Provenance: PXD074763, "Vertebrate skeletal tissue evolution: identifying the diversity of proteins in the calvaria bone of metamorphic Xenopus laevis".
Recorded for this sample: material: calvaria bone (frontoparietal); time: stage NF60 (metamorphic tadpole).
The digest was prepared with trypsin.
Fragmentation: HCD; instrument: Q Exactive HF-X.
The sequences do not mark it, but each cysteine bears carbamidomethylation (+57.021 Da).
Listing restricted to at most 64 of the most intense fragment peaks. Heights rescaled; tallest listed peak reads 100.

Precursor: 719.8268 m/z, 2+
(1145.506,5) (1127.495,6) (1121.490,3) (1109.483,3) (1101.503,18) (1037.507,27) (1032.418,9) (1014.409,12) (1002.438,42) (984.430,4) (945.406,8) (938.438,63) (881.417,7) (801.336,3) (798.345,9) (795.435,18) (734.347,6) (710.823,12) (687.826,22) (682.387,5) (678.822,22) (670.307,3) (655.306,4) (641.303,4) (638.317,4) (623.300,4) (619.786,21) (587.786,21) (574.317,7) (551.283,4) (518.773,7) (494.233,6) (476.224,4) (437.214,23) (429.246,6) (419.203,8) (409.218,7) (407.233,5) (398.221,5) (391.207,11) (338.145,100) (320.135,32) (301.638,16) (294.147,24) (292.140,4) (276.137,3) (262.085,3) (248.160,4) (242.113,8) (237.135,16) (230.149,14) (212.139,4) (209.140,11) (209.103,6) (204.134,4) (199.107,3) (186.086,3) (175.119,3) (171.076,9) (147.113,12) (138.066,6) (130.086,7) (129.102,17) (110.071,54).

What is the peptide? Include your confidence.
EAHVGFCSGSIM[Oxidation]K (firm)

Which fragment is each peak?
147.113 is y1 | 294.147 is y2 | 407.233 is y3 | 551.283 is y5 | 638.317 is y6 | 798.345 is y7 | 1002.438 is y9 | 1101.503 is y10 | 619.786 is y11(2+) | 655.306 is y12(2+) | 338.145 is b3 | 437.214 is b4 | 494.233 is b5 | 641.303 is b6 | 801.336 is b7 | 1032.418 is b10 | 1145.506 is b11 | 129.102 is y1-18 | 130.086 is y1-17 | 230.149 is y2-64 | 276.137 is y2-18 | 574.317 is y6-64 | 734.347 is y7-64 | 881.417 is y8-64 | 938.438 is y9-64 | 984.430 is y9-18 | 1037.507 is y10-64 | 587.786 is y11-64(2+) | 320.135 is b3-18 | 419.203 is b4-18 | 476.224 is b5-18 | 623.300 is b6-18 | 1014.409 is b10-18 | 1127.495 is b11-18 | 409.218 is a4 | 687.826 is p-64(2+) | 710.823 is p-18(2+) | 209.103 is internal-AH | 209.140 is internal-HV-28 | 237.135 is internal-HV | 110.071 is imm H

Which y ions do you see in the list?
y1, y2, y3, y5, y6, y7, y9, y10, y11 and y12.

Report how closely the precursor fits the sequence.
Since the calculated m/z is 719.8263, the error works out to +0.7 ppm.

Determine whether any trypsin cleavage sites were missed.
Missed sites: 0.

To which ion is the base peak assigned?
m/z 338.145: b3, the first 3 residues (EAH), charge 1+.